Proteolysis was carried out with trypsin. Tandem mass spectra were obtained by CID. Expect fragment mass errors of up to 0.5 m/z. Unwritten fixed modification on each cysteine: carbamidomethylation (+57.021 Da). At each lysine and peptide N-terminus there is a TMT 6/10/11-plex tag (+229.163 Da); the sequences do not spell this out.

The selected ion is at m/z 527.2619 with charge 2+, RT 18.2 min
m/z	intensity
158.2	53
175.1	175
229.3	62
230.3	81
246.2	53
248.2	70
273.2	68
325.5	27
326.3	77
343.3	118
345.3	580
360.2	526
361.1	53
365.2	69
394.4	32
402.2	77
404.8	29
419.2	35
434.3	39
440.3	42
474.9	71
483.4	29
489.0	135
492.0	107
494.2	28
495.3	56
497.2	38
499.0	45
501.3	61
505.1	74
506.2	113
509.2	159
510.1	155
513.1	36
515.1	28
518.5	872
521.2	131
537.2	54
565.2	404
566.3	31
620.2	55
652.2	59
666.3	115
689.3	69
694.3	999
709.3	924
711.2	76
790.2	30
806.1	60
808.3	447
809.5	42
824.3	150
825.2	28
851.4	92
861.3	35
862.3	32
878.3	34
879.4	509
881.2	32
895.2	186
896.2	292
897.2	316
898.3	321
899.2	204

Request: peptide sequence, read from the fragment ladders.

A neutral mass of 1052.509 Da follows from the precursor at m/z 527.2619 with charge 2+.

y ladder (C-terminus first), start = water + proton (19.018):
y1 175.1: +156.1 = R
y2 246.2: +71.1 = A
y3 360.2: +114.0 = N
y5 652.2: +292.0 = a gap, perhaps E + Y
y6 709.3: +57.1 = G
MH+ - last y ion: 344.2 = D with the terminal +229.16

From a start of one proton (1.007), the b ions read from the N-terminal end:
b1 345.3: +344.3 = D with the terminal +229.16
b2 402.2: +56.9 = G
b3 565.2: +163.0 = Y
b4 694.3: +129.1 = E
b5 808.3: +114.0 = N
b6 879.4: +71.1 = A
Last b ion to MH+ minus water: 156.1 = R

The sequence assigned to this spectrum is DGYENAR, and its computed mass is 1052.509 Da.

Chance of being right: 99%
Peak annotations: y1 +R 175.1, y2 +A 246.2, y3 +N 360.2, y5 +YE 652.2, y6 +G 709.3, b1 +D 345.3, b2 +G 402.2, b3 +Y 565.2, b4 +E 694.3, b5 +N 808.3, b6 +A 879.4, y1-NH3 158.2, b5-H2O 790.2, b6-H2O 861.3, a3 537.2, a4 666.3, a6 851.4, prec-H2O²⁺ 518.5, y3+i 361.1, b3+i 566.3, b5+i 809.5